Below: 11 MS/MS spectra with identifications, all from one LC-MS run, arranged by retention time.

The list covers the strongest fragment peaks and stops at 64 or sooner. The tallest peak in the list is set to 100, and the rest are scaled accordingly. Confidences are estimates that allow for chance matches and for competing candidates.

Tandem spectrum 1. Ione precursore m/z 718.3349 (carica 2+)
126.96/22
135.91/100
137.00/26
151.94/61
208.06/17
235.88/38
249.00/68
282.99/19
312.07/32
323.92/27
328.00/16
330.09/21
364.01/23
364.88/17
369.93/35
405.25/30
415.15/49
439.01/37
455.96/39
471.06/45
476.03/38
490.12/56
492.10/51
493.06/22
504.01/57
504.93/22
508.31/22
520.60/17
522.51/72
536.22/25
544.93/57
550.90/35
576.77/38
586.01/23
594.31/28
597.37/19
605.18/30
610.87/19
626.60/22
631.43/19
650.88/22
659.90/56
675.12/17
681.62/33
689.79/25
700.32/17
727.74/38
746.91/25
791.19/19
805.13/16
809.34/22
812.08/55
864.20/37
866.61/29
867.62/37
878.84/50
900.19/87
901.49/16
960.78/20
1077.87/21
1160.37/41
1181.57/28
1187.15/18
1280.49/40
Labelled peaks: 900.19 = y8, 249.00 = b2, 1160.37 = b11, 550.90 = y10²⁺, 405.25 = y3, 594.31 = y11²⁺, 536.22 = b5
Matches:
1) M(+15.99)TSSIPAETPEEK | 90%

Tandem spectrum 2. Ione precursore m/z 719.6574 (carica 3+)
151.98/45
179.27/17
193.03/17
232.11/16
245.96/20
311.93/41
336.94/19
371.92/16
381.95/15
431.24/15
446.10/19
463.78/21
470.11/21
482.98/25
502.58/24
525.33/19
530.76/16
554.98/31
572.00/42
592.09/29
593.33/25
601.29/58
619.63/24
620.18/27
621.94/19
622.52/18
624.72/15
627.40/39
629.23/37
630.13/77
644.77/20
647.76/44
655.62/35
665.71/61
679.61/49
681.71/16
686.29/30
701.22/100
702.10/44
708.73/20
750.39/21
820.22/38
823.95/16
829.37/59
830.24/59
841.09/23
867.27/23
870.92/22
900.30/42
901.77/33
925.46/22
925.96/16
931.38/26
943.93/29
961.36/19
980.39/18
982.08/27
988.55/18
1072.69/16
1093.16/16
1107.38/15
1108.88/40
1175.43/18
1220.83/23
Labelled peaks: 701.22 = y8, 630.13 = y7, 829.37 = y10, 151.98 = y3²⁺, 702.10 = y8 13C, 572.00 = b7, 900.30 = y11, 629.23 = b15²⁺ or b8, 655.62 = b16-H2O²⁺, 686.29 = b9, 620.18 = b15-H2O²⁺, 482.98 = b6-H2O, 867.27 = b11-H2O, 245.96 = y2, 431.24 = y5
Matches:
1) GEGAEGAGGQADAGEAGAAQAAGGAR | 90%

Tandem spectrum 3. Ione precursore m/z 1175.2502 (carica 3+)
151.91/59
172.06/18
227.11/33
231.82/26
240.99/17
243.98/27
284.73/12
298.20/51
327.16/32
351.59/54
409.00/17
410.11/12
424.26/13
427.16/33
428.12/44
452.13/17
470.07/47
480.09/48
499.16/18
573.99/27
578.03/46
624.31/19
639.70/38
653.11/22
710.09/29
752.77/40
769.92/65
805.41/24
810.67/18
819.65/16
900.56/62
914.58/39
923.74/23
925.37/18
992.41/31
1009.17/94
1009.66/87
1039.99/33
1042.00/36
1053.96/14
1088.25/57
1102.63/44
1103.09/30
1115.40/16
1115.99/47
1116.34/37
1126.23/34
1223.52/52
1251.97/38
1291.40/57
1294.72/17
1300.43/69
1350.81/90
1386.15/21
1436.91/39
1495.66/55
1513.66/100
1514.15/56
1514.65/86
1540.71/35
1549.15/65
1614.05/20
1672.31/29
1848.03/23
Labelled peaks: 1513.66 = y31²⁺, 1350.81 = y27²⁺, 1009.66 = y31³⁺, 1300.43 = y26²⁺, 1549.15 = y32²⁺, 1088.25 = b23²⁺, 1223.52 = y24²⁺, 298.20 = b3, 1115.99 = y22²⁺, 1436.91 = y14 or y29²⁺, 1251.97 = y25²⁺, 427.16 = b4, 327.16 = y3-H2O, 923.74 = y18²⁺, 1386.15 = y28²⁺, 1614.05 = y33²⁺, 624.31 = a7, 925.37 = b10, 1294.72 = b14, 424.26 = y4-H2O
Matches:
1) SLPEAPGTATPGSQPGTQPESPSAPAPQASERPAVR | 90%

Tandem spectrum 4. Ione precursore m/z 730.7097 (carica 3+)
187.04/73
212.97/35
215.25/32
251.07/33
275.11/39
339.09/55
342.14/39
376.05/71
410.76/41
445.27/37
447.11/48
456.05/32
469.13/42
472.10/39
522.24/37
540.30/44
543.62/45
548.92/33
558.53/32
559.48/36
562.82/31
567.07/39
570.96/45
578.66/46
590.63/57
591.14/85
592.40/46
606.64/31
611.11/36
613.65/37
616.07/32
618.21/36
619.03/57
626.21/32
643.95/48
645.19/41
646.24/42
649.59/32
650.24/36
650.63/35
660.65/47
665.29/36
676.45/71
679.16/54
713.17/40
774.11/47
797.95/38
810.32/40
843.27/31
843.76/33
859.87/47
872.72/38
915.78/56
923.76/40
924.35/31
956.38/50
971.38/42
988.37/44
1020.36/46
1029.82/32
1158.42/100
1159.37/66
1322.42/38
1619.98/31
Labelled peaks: 1158.42 = y12, 187.04 = a2, 376.05 = y3, 1159.37 = y12 13C, 447.11 = y4, 859.87 = y17²⁺, 988.37 = y19²⁺, 646.24 = y6, 810.32 = y16²⁺, 923.76 = y18²⁺, 472.10 = b4, 872.72 = b17²⁺
Matches:
1) TLEQVVAKYPGTEGAQAASNR | 99%

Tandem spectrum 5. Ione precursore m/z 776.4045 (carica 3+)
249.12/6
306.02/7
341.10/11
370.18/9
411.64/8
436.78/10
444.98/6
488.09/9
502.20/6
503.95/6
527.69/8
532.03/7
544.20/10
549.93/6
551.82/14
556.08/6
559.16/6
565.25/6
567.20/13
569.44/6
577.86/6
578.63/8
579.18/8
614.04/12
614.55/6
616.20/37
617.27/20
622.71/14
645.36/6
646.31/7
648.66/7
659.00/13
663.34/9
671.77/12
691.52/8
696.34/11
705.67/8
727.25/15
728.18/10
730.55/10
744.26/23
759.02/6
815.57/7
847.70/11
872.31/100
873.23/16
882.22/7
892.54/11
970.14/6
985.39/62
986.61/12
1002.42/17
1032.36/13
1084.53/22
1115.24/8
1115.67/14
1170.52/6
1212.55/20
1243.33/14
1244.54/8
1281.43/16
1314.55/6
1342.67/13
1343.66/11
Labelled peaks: 872.31 = y9, 985.39 = y10, 616.20 = y6, 744.26 = y7, 1084.53 = y11, 1212.55 = y12, 1002.42 = b8, 873.23 = y9 13C, 727.25 = y7-NH3, 622.71 = b10²⁺, 1342.67 = b11, 671.77 = b11²⁺, 1343.66 = b11 13C, 436.78 = y9²⁺, 249.12 = a2
Matches:
1) YLKEQNPEIQVIGAQPAEGSR | 90%

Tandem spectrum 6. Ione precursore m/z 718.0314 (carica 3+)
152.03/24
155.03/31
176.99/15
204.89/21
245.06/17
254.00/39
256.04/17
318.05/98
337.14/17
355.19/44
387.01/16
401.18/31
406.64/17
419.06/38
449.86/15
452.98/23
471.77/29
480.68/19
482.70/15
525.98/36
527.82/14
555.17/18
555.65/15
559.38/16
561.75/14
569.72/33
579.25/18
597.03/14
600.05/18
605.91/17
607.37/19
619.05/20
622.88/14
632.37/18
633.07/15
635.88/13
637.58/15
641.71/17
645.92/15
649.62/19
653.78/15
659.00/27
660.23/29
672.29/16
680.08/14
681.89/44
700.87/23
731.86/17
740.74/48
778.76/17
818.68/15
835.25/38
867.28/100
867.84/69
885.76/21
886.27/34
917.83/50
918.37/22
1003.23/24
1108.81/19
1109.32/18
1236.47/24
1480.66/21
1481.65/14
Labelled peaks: 867.28 = y16²⁺, 318.05 = b3, 917.83 = y17²⁺, 740.74 = y13²⁺, 419.06 = b4, 401.18 = b4-H2O, 660.23 = y6, 1236.47 = y11, 1003.23 = y19²⁺, 204.89 = b2, 1480.66 = y13, 619.05 = y11²⁺, 555.17 = b6-H2O or y10²⁺, 731.86 = y13-H2O²⁺, 672.29 = b7, 176.99 = a2, 818.68 = y15²⁺, 1481.65 = y13 13C
Matches:
1) M(+15.99)GITPGVPFKTTVM(+15.99)EPSTAR | 90%

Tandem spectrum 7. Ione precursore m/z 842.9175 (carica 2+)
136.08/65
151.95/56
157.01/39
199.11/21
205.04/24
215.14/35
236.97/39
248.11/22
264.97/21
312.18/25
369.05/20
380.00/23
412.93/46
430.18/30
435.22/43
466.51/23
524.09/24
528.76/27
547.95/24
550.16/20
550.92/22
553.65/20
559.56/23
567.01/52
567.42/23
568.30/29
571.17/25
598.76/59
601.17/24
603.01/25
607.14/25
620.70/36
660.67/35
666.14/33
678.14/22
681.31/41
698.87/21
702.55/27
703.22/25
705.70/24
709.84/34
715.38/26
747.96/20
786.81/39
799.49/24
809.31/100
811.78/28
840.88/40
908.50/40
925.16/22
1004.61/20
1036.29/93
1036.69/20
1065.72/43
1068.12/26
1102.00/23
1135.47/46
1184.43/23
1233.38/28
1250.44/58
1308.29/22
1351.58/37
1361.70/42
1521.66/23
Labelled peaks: 809.31 = y7, 1036.29 = y9, 136.08 = Y immonium, 1250.44 = y11, 567.01 = y5, 1135.47 = y10, 435.22 = b4, 681.31 = y6, 908.50 = y8, 786.81 = y14²⁺, 157.01 = y1-H2O, 1351.58 = y12, 568.30 = y10²⁺, 1004.61 = b9, 550.16 = b5
Matches:
1) LGYTDVQVQNFGTSR | 99%

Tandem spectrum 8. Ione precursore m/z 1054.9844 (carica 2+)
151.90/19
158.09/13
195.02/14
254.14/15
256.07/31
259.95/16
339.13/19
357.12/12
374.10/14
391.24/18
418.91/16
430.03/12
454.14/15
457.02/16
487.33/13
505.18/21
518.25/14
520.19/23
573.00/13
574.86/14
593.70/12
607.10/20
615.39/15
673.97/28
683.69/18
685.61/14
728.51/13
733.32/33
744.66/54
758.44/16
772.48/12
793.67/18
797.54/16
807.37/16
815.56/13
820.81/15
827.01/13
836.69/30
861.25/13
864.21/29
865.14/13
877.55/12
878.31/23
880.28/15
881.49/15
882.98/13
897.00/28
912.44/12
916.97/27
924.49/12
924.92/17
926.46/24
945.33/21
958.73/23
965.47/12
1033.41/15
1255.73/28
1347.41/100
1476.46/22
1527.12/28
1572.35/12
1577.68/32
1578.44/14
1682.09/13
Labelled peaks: 1347.41 = y13, 733.32 = y7, 1577.68 = y15, 256.07 = b3, 1476.46 = y14, 505.18 = y5, 945.33 = y9-H2O, 391.24 = a4, 418.91 = b4, 615.39 = b6-H2O, 158.09 = y1-NH3
Matches:
1) LAAYLTEPGDDDDIDTGTAR | 90%

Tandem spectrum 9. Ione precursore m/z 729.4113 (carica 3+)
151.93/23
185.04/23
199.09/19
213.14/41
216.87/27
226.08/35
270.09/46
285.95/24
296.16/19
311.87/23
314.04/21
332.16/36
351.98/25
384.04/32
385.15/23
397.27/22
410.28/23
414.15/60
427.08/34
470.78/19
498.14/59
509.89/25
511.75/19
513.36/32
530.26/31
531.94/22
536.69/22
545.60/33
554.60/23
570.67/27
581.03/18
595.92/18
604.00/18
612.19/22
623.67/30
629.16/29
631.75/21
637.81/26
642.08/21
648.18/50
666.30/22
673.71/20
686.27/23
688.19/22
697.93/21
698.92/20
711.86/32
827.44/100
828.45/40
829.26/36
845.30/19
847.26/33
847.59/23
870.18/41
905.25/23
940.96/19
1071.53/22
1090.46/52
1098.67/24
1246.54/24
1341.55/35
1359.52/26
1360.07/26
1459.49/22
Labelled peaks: 827.44 = y8, 414.15 = y8²⁺ or y4-NH3, 498.14 = b5, 828.45 = y8 13C, 332.16 = y3, 427.08 = b4, 847.26 = b8, 530.26 = y5, 629.16 = y6, 1359.52 = b13, 1098.67 = y11, 285.95 = a3, 666.30 = b7-H2O, 612.19 = y6-NH3, 314.04 = b3, 296.16 = b3-H2O, 845.30 = y16²⁺
Matches:
1) ANKIADAYKIDGVPTVVVQGK | 90%

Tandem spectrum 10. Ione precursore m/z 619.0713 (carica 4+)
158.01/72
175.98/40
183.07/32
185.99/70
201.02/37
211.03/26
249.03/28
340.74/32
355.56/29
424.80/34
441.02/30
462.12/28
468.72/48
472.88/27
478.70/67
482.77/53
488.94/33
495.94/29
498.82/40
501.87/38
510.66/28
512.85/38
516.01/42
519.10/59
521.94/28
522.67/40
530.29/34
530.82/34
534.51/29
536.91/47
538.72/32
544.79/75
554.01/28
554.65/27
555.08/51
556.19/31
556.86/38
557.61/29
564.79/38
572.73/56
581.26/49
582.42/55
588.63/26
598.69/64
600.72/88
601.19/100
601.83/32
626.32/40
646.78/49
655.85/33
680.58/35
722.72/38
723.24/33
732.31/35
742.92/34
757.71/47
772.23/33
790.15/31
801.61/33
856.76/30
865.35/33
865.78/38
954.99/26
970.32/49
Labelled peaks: 158.01 = a2, 185.99 = b2, 970.32 = y17²⁺, 722.72 = y12²⁺, 865.35 = y15²⁺, 462.12 = y8²⁺
Matches:
1) NAFTTPIGKVEYDDKGDLKSFK | 90%

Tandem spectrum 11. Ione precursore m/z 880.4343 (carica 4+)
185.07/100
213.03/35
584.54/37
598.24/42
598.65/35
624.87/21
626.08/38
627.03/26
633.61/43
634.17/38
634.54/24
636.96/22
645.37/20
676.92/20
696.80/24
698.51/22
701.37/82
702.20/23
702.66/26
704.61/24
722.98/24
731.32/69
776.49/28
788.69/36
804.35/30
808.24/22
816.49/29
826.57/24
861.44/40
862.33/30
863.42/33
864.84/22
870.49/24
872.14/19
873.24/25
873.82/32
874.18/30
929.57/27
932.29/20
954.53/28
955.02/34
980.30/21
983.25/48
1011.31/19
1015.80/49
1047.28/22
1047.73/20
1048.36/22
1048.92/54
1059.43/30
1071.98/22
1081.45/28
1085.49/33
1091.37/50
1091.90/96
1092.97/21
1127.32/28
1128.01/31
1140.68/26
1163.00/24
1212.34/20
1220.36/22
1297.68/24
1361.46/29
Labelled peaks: 185.07 = a2, 1091.90 = y20²⁺, 701.37 = y6, 1048.92 = b30³⁺, 633.61 = b12²⁺, 598.24 = b11²⁺, 861.44 = b8, 213.03 = b2, 955.02 = y17²⁺, 1085.49 = y10, 873.82 = y16²⁺, 1361.46 = y12, 816.49 = y7, 1081.45 = b10, 1127.32 = y21²⁺, 929.57 = y8, 1140.68 = y32³⁺, 1163.00 = y22²⁺, 702.20 = y6 13C, 698.51 = b7, 636.96 = y17³⁺
Matches:
1) VIEGKGNYGYNAASGEYGDLVEM(+15.99)GVLDPTKVTR | 99%

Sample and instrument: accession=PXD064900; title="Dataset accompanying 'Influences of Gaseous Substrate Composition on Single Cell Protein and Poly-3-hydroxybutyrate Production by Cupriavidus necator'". The sample was sourced from Cupriavidus necator H16. Cupriavidus necator was grown in bioreactors on different H2:CO2 gas ratios (1:1, 3:1, 8:1) to study single cell protein and PHB production. Cell pellets were sampled on days 0, 1 and 7 for label-free proteomics to compare protein expression across gas ratios and time. Experimental condition: strain: H16 (ATCC 17699); material: cell pellet; medium: defined minimal medium DSM 55 modified. Proteins were proteolysed with trypsin. Instrument = Orbitrap Fusion Lumos. Fragment tolerance: 0.5 m/z.